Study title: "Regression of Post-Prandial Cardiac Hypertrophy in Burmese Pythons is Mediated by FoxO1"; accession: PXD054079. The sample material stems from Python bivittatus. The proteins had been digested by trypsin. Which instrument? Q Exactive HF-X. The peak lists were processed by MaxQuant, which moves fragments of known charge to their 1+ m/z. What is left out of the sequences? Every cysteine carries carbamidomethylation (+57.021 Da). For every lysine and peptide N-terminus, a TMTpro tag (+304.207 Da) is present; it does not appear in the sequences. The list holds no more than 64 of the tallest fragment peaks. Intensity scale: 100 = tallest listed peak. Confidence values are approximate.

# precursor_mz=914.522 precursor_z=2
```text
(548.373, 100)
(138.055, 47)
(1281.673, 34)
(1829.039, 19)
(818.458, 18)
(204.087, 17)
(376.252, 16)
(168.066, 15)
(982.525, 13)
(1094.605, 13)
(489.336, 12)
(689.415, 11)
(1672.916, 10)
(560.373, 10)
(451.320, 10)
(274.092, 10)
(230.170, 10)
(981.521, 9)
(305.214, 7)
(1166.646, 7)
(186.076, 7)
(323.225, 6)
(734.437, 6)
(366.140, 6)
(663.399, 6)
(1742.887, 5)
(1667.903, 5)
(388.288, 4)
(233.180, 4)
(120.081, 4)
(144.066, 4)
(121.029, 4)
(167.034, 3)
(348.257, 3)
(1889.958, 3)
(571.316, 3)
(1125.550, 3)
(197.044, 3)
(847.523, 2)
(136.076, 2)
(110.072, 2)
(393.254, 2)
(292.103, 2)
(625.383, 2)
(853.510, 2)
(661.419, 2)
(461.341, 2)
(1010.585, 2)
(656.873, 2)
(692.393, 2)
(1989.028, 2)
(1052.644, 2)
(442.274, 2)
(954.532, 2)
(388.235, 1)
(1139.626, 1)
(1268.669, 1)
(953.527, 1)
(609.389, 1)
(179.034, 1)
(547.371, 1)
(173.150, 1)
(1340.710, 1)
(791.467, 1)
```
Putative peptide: ALAEEYIADPK, 99%
Modifications: only the fixed ones
Calculated mass: 1827.0275 Da
Matched intensity: 46%
Cleavages seen: 10 of 10
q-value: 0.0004
Stretches of unproven order: none
Peak identities:
```text
(548.373, 100) "y2"
(138.055, 47) "n/a"
(1281.673, 34) "n/a"
(1829.039, 19) "n/a"
(818.458, 18) "b5"
(204.087, 17) "n/a"
(376.252, 16) "b1"
(168.066, 15) "n/a"
(982.525, 13) "n/a"
(1094.605, 13) "b7"
(489.336, 12) "b2"
(689.415, 11) "b4"
(1672.916, 10) "n/a"
(560.373, 10) "b3"
(451.320, 10) "y1"
(274.092, 10) "n/a"
(230.170, 10) "n/a"
(981.521, 9) "b6"
(305.214, 7) "whole tag"
(1166.646, 7) "n/a"
(186.076, 7) "n/a"
(323.225, 6) "n/a"
(734.437, 6) "y4"
(366.140, 6) "n/a"
(663.399, 6) "y3"
(1742.887, 5) "n/a"
(1667.903, 5) "n/a"
(388.288, 4) "n/a"
(233.180, 4) "n/a"
(120.081, 4) "n/a"
(144.066, 4) "n/a"
(121.029, 4) "n/a"
(167.034, 3) "n/a"
(348.257, 3) "a1"
(1889.958, 3) "n/a"
(571.316, 3) "n/a"
(1125.550, 3) "n/a"
(197.044, 3) "n/a"
(847.523, 2) "y5"
(136.076, 2) "imm. Y"
(110.072, 2) "n/a"
(393.254, 2) "n/a"
(292.103, 2) "n/a"
(625.383, 2) "n/a"
(853.510, 2) "n/a"
(661.419, 2) "a4"
(461.341, 2) "a2"
(1010.585, 2) "y6"
(656.873, 2) "n/a"
(692.393, 2) "n/a"
(1989.028, 2) "n/a"
(1052.644, 2) "n/a"
(442.274, 2) "n/a"
(954.532, 2) "a6 isotope"
(388.235, 1) "n/a"
(1139.626, 1) "y7"
(1268.669, 1) "y8"
(953.527, 1) "a6"
(609.389, 1) "n/a"
(179.034, 1) "n/a"
(547.371, 1) "n/a"
(173.150, 1) "n/a"
(1340.710, 1) "n/a"
(791.467, 1) "n/a"
```